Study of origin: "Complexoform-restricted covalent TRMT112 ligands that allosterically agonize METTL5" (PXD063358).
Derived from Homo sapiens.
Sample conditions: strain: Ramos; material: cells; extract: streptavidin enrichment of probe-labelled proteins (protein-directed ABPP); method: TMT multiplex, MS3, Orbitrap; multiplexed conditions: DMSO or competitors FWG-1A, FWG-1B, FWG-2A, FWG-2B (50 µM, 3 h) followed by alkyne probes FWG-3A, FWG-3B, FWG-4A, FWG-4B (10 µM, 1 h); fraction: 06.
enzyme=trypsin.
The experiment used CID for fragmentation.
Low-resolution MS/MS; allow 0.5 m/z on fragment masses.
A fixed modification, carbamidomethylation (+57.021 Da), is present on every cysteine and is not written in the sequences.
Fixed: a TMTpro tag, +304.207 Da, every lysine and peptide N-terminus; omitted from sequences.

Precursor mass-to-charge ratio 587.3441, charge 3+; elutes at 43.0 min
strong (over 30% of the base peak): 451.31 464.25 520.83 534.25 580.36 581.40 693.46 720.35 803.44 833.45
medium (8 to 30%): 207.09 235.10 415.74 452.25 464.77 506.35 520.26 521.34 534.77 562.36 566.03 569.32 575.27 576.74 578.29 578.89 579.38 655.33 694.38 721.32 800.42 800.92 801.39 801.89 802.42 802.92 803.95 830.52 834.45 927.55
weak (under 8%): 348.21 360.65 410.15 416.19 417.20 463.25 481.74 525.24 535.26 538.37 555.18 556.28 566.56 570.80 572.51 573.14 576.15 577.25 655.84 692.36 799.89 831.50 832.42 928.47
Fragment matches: 833.45 (b5); 464.25 (y5 2+); 580.36 (y2); 534.25 (b7 2+); 720.35 (b4); 693.46 (y3); 451.31 (y1); 520.83 (y6 2+); 581.40 (y2 13C); 834.45 (b5 13C); 415.74 (y4 2+); 655.33 (b9 2+); 927.55 (y5); 694.38 (y3 13C); 830.52 (y4); 562.36 (y2-H2O); 721.32 (b4 13C); 452.25 (y1 13C); 463.25 (b2); 525.24 (b7-H2O 2+); 692.36 (a4); 831.50 (y4 13C); 928.47 (y5 13C)
What it could be:
- SAQELPHIEK - near certain
Formula: C66[13C]14H132N16[15N]4O23
Calculated monoisotopic mass: 1759.0125 Da
Mass error: -1.2 ppm
Share of listed intensity explained: 59%
Bond coverage: 7 of 9
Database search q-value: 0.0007
Protein match: Nuclear factor of activated T-cells, cytoplasmic 3 (NFATC3, Q12968)
Species: Homo sapiens
Measured neutral mass: 1759.010 Da
Residues whose order the peaks leave open: S1-A2, Q3-E4